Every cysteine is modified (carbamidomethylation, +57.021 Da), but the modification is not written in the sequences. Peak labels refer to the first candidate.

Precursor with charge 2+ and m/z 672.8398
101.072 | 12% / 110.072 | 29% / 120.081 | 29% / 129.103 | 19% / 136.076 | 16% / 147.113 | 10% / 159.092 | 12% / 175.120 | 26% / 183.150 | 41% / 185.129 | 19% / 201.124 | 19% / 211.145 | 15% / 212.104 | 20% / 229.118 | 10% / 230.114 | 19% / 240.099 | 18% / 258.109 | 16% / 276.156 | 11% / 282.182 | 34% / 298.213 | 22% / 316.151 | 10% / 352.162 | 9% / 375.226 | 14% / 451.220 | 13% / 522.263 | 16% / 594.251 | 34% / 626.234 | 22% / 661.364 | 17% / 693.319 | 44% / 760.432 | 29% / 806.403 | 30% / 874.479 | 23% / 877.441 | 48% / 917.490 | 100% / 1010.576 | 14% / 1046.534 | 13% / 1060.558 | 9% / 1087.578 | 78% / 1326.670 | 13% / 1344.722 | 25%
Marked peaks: 101.072 is a1 | 175.120 is y1 | 230.114 is a2 | 240.099 is b2-H2O | 258.109 is b2 | 282.182 is internal PIA | 298.213 is internal IAI | 451.220 is b4-NH3 | 522.263 is b5-NH3 | 594.251 is y5 | 693.319 is y6 | 806.403 is y7 | 877.441 is y8 | 1087.578 is y10
Peptide candidates: {"QEPIAIVGMACR": "confident"}
Modifications: only the fixed ones | Molecular formula: C56H97N17O17S2 | Calculated monoisotopic mass: 1343.6690 Da | Mass error: -2.9 ppm | Share of listed intensity explained: 43% | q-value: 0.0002 | Taxon: Streptomyces rimosus | Measured neutral mass: 1343.665 Da

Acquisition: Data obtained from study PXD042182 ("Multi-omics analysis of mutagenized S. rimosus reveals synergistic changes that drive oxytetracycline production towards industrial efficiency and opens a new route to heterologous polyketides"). Taxonomy: Streptomyces rimosus subsp. rimosus. Experimental condition: material: cells. Digest: trypsin. Data were collected on Q Exactive HF. Peaks come from MaxQuant's processed lists, in which most multiply charged fragments are given as 1+.